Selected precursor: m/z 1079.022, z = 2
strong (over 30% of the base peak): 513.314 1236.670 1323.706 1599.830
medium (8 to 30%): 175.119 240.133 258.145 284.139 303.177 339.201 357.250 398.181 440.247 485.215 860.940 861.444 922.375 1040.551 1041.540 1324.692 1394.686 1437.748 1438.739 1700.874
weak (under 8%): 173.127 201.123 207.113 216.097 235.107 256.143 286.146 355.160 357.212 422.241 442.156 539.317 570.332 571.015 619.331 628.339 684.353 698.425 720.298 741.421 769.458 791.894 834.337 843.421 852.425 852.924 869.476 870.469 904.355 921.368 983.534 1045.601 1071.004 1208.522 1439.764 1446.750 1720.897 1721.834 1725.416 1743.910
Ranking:
- AYSDPWNSPVGNQLDPIQR - almost certain, 99%
Chemical formula: C95H141N27O31
Calculated monoisotopic mass: 2156.0287 Da
Matched intensity: 61%
Fragment assignments:
175.119,y1
207.113,a2
235.107,b2
256.143,int(PW-CO)
284.139,int(PW)
286.146,y2-NH3
303.177,y2
339.201,int(PIQ)
398.181,int(PWN)
485.215,int(PWNS)
513.314,y4
628.339,y5
720.298,b6
741.421,y6
834.337,b7
852.425,y15-NH3^2+
852.924,y15-NH3^2+ 13C
860.940,y15^2+
861.444,y15^2+ 13C
869.476,y7
904.355,b8-NH3
921.368,b8
983.534,y8
1040.551,y9
1236.670,y11
1323.706,y12
1437.748,y13
1438.739,y13 13C
1720.897,y15

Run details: Sample origin: Homo sapiens. Sample details: strain: K562; treatment: none (nuclear proteome); extract: nuclear extract, FASP digest; method: label-free, SAX fractionation; fraction: SAX pH 8. The experiment used HCD for fragmentation.